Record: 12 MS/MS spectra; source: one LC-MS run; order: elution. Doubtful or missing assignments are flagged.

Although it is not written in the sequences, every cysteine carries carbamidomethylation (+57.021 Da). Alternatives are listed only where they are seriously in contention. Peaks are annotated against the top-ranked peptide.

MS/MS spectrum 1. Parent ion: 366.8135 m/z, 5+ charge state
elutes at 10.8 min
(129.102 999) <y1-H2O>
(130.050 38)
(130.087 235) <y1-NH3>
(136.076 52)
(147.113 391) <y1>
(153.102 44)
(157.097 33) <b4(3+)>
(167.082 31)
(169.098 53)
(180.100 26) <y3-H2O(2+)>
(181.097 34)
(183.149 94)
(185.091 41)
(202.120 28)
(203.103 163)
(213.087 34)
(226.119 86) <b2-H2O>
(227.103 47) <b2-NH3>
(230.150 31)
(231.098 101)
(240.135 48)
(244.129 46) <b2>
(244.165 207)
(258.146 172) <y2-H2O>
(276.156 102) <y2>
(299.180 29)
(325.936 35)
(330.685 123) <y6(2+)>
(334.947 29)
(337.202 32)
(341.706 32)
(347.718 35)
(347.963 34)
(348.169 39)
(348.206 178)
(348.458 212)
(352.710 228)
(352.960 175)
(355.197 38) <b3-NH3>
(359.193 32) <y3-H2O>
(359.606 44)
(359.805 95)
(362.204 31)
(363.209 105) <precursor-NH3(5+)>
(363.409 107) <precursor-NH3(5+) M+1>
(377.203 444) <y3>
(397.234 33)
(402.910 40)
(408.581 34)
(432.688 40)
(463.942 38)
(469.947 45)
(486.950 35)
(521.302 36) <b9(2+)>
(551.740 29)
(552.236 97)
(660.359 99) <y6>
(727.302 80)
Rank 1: KDKPIKTETKPSVTEK as its M+1 isotope [90%]
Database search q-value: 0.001
Measured neutral mass: 1829.031 Da (M+1 peak)

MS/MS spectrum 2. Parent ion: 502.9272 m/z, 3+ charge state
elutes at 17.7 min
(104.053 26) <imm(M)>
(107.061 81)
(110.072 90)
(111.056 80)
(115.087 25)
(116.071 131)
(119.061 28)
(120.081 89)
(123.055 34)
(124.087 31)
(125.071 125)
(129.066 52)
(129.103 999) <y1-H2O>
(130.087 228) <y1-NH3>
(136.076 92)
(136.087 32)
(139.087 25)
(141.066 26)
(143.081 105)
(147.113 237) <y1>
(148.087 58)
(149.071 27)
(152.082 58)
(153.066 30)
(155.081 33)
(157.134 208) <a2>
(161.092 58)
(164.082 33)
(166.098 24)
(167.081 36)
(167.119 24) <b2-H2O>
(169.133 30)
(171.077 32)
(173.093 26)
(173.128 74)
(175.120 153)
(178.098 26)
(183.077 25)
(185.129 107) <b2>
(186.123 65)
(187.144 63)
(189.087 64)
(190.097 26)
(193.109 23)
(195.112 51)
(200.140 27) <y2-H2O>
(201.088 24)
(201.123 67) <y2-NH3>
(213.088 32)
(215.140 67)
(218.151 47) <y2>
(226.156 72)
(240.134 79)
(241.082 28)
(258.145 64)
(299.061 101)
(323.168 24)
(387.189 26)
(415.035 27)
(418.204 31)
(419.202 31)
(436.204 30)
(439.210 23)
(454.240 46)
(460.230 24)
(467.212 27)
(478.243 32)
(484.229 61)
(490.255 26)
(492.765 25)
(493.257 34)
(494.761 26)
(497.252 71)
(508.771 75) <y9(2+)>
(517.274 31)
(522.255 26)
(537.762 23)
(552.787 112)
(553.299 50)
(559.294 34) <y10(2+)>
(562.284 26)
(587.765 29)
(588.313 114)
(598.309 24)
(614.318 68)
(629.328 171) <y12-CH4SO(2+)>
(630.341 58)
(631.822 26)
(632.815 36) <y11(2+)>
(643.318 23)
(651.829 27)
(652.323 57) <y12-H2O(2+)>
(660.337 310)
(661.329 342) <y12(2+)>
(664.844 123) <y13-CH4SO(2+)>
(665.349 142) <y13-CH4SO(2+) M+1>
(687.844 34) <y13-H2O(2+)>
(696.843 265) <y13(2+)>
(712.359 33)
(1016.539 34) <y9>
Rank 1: LAGM(ox)TPVREESTAK as its M+1 isotope [99%]
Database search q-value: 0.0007
Measured neutral mass: 1505.760 Da (M+1 peak)

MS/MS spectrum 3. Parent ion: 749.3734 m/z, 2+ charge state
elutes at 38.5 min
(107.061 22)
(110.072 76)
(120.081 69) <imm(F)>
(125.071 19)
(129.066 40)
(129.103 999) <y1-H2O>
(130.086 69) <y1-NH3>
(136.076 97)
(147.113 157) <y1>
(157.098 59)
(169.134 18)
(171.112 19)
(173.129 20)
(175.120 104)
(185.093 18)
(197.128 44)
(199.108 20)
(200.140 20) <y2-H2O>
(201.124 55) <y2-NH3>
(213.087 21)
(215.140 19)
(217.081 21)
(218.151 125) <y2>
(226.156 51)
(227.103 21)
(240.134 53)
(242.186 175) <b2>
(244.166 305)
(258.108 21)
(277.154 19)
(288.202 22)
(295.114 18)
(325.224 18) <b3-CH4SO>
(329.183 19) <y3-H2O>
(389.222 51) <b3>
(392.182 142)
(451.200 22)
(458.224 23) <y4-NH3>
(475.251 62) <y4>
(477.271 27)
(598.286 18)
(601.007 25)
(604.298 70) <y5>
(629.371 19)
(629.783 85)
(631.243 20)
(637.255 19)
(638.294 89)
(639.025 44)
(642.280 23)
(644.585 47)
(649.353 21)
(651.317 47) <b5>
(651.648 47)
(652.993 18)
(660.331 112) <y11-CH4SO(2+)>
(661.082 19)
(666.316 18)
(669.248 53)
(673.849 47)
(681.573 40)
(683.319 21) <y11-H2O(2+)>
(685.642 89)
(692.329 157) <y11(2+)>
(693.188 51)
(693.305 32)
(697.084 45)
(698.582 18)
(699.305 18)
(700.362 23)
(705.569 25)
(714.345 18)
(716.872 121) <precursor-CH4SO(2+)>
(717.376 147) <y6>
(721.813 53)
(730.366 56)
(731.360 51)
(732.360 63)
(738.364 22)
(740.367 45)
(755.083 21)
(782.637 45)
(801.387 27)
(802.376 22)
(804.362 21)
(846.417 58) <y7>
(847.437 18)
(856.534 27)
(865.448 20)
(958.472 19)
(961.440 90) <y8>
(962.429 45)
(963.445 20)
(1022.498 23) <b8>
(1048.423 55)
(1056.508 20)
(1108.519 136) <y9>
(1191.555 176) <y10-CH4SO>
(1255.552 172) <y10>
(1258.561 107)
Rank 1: IKM(ox)FDELEQEAK as its M+1 isotope [99%]
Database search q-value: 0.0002
Measured neutral mass: 1496.732 Da (M+1 peak)

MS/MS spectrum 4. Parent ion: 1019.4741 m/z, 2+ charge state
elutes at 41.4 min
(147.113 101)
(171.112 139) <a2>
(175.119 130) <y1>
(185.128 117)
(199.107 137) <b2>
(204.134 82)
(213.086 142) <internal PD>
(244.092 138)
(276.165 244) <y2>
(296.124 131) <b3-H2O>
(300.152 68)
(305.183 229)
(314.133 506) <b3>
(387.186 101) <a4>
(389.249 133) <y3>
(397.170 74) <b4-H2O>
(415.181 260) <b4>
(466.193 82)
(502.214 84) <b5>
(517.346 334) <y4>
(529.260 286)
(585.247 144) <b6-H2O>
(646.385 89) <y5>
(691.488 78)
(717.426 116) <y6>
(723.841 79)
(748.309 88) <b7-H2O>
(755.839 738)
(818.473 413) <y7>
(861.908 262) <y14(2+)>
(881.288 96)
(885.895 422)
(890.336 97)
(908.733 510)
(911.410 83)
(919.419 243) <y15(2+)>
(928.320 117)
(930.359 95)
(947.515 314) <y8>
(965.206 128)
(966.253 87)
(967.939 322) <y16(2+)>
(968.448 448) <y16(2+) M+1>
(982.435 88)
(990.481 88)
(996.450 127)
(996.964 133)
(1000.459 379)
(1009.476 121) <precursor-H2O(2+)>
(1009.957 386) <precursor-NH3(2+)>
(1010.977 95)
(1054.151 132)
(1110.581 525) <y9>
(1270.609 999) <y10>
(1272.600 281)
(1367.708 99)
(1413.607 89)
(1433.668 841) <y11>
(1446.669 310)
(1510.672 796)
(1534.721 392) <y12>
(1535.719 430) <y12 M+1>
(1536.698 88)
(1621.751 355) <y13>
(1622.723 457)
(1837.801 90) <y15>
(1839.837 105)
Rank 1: TPDTSTYCYETAEKITR as its M+2 isotope [99%]
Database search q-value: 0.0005
Measured neutral mass: 2036.934 Da (M+2 peak)

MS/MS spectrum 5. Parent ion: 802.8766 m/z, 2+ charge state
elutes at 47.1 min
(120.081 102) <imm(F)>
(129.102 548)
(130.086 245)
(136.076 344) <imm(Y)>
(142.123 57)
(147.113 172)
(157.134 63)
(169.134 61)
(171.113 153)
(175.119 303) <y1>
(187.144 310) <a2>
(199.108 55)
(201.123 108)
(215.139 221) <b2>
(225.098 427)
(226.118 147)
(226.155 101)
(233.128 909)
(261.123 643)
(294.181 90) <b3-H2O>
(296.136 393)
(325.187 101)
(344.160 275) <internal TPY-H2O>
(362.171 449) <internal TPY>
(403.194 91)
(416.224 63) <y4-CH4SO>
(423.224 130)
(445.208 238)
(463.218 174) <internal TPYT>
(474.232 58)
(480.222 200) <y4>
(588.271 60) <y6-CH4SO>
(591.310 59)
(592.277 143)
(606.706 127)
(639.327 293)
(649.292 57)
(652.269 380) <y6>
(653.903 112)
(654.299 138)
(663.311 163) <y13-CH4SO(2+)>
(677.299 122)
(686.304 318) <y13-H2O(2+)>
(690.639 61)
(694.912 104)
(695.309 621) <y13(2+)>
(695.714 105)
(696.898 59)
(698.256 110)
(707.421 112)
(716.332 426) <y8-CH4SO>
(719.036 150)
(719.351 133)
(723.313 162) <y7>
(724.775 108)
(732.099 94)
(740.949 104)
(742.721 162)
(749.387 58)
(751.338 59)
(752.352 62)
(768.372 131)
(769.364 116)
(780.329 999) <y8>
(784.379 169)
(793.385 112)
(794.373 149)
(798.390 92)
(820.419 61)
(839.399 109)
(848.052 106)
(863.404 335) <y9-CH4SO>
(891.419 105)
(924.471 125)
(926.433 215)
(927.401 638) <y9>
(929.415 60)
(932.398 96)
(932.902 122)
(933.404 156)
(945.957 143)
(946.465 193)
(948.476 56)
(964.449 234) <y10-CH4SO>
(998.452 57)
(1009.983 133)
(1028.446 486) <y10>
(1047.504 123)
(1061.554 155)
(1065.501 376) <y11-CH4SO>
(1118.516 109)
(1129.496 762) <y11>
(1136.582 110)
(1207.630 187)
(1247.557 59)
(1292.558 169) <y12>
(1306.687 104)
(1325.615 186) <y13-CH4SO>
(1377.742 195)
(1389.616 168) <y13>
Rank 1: LTPYTTFGAGDM(ox)ASR as its M+1 isotope [99%]
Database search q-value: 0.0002
Measured neutral mass: 1603.739 Da (M+1 peak)

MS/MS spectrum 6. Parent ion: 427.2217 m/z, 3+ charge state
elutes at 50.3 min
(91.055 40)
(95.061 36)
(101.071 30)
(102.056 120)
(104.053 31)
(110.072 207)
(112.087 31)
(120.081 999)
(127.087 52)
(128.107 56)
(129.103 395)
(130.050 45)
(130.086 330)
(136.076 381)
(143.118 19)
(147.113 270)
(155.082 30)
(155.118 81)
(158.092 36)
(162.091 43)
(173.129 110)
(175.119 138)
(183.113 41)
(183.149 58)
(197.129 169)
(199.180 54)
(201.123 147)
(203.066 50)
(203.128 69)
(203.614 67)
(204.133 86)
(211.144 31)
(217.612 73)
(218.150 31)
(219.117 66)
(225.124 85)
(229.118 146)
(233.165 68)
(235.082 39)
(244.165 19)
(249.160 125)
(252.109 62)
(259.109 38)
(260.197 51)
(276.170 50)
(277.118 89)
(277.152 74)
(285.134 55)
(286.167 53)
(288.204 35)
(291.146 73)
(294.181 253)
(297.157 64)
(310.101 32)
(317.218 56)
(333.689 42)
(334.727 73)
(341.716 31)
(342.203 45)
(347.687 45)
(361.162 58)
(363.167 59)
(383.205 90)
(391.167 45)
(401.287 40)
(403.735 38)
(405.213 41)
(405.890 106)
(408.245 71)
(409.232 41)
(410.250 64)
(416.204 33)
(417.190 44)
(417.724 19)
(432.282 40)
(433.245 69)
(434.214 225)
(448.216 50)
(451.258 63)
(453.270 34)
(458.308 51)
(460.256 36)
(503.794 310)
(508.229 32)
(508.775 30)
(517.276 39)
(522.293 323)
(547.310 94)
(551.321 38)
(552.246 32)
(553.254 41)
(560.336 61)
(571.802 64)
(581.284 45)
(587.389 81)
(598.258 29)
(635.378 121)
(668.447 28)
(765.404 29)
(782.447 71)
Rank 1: no reliable match
Measured neutral mass: 1278.643 Da

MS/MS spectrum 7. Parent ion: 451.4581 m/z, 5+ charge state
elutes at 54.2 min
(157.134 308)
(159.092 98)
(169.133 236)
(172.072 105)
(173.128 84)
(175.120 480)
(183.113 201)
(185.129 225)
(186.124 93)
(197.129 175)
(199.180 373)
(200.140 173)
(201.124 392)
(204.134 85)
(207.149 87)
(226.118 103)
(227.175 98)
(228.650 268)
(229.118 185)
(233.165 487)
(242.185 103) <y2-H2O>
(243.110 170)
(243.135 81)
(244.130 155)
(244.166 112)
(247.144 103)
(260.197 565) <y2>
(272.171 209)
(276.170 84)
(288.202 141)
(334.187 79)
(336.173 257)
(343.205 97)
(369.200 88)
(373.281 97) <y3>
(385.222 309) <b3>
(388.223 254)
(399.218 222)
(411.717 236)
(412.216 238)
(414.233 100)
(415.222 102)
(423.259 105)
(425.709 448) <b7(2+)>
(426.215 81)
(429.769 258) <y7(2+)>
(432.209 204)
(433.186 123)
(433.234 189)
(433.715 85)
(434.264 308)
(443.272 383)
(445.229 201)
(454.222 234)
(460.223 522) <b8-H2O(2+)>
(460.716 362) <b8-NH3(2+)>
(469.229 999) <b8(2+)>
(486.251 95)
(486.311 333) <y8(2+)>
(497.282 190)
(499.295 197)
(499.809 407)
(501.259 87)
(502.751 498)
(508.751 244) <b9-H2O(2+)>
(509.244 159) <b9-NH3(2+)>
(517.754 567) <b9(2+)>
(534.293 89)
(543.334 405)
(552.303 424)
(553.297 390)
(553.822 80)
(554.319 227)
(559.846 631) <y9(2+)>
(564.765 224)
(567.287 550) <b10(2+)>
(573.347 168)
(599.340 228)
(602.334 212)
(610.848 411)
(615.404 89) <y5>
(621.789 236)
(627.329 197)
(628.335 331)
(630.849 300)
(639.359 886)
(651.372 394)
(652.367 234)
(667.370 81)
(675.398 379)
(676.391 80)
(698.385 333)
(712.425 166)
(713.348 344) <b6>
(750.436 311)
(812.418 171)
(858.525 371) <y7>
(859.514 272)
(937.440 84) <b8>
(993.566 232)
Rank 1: IRDVNDHSPVFLDKEILLK as its M+2 isotope [99%]
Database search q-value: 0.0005
Measured neutral mass: 2252.254 Da (M+2 peak)

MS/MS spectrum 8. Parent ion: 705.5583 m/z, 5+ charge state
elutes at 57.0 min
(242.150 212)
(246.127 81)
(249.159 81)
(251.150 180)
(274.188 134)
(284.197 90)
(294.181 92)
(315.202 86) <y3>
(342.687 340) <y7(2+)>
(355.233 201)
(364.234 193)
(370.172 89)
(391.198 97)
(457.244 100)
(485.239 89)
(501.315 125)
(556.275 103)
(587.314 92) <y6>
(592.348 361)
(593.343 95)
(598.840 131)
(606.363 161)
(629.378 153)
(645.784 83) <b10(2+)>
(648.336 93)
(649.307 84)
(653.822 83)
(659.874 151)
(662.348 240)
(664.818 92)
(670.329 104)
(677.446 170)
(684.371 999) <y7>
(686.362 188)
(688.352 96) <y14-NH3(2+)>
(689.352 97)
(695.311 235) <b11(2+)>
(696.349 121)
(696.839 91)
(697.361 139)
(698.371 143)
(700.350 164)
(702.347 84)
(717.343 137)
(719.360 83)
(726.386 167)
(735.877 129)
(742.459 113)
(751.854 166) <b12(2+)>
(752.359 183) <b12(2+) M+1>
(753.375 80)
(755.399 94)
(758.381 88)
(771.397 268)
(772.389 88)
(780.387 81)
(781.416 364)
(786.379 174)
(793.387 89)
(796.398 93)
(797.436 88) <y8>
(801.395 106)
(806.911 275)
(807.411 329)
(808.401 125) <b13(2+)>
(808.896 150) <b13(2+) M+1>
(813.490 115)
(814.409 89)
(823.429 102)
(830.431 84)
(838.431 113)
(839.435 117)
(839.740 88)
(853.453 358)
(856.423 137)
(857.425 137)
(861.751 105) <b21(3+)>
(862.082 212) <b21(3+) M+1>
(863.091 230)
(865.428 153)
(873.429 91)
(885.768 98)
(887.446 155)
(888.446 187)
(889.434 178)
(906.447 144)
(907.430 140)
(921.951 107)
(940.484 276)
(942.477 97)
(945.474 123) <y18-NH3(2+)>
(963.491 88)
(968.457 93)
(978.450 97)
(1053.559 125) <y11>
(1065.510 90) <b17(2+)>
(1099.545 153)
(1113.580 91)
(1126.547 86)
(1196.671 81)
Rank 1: ECYQSHRDTIVLLCKPEPELNAAIPSANPAK as its M+2 isotope [85%]
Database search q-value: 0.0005
Measured neutral mass: 3522.755 Da (M+2 peak)

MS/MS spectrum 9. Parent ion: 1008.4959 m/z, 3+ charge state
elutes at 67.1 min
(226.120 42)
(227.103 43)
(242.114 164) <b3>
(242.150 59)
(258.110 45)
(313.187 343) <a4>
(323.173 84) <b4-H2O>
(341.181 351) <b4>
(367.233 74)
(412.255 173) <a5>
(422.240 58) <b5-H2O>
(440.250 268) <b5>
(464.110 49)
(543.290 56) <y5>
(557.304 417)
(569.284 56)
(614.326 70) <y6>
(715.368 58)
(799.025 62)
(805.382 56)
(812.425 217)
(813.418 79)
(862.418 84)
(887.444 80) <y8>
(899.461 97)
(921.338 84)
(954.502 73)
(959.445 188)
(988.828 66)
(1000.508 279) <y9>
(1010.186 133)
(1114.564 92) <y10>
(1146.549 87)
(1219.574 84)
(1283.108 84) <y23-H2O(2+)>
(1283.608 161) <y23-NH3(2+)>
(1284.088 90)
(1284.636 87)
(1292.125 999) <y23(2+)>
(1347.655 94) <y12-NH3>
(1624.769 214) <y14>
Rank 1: SGPVVPPNYSEGTLPYSYNLCIAHTGTK as its M+1 isotope [90%]
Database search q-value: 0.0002
Measured neutral mass: 3022.466 Da (M+1 peak)

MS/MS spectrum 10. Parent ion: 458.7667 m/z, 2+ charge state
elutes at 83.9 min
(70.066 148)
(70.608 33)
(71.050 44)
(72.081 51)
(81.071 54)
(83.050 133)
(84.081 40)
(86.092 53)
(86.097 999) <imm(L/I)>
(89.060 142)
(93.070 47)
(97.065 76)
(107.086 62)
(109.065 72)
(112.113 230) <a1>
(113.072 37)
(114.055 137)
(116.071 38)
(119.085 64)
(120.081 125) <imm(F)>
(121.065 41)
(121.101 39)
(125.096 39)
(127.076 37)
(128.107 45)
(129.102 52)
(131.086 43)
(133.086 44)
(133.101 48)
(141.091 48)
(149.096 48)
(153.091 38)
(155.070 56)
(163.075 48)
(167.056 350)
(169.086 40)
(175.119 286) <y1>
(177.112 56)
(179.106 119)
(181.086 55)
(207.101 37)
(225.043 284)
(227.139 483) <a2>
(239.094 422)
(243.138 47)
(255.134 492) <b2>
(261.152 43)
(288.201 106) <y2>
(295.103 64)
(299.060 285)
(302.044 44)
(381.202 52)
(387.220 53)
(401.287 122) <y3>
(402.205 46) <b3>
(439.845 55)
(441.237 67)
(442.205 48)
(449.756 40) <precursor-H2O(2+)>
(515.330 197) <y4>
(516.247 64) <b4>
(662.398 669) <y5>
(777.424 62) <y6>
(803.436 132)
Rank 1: (+26)-LDFNLIR [85%]
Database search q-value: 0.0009
Measured neutral mass: 915.519 Da

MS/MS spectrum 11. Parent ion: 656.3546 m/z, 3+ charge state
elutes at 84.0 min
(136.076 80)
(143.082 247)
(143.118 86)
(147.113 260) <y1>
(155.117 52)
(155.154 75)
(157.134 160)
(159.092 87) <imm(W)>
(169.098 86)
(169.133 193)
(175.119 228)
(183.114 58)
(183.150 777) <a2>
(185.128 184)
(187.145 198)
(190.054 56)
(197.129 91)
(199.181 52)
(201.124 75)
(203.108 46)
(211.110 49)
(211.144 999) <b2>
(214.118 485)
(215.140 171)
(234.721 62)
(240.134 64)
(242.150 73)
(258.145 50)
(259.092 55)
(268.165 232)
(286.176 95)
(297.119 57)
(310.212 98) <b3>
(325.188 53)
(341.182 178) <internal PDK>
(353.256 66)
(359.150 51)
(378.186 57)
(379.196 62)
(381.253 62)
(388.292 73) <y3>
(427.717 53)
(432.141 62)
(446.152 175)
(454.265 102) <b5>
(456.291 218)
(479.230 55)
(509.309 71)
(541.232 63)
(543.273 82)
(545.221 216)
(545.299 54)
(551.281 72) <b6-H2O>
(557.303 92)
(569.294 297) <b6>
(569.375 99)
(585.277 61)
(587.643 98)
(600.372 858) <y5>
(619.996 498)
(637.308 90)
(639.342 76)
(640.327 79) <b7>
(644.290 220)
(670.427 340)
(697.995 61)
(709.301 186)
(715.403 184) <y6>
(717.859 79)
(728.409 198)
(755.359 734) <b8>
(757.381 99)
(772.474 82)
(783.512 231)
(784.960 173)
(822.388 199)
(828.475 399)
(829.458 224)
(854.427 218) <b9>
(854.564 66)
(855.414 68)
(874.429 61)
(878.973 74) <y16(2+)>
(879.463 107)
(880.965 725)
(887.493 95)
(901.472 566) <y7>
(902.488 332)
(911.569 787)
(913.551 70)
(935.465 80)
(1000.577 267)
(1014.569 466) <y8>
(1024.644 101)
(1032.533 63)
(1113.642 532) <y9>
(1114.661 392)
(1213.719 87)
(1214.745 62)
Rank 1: (+26)-IAVGSDADVVIWDPDKLK [85%]
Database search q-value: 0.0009
Measured neutral mass: 1966.042 Da

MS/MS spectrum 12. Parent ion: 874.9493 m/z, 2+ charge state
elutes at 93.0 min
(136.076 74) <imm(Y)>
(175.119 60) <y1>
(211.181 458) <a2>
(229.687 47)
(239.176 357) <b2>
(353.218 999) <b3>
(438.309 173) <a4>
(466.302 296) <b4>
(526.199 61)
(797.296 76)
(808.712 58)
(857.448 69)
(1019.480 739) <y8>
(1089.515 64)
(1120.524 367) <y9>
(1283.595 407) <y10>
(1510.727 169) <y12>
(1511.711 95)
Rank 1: (+26)-VLNLYTPVNEFEER [30%]
Measured neutral mass: 1747.884 Da

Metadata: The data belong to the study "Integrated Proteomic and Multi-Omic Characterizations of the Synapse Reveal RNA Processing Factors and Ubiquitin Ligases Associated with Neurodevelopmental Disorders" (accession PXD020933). The study's record names Homo sapiens and Mus musculus. PSD fractionation (sucrose/Triton/deoxycholate) or antibody immunoprecipitation from cortex lysate; SDS-PAGE, gel slices trypsin-digested, peptides extracted, stage-tip desalting; nanoLC (EASY-nLC1200) on Q Exactive Plus Orbitrap. Conditions of this sample: strain: hiPSC-derived induced neurons; material: induced neurons; time: 3 weeks; extract: postsynaptic density fraction. Protease: trypsin. The method of fragmentation was HCD.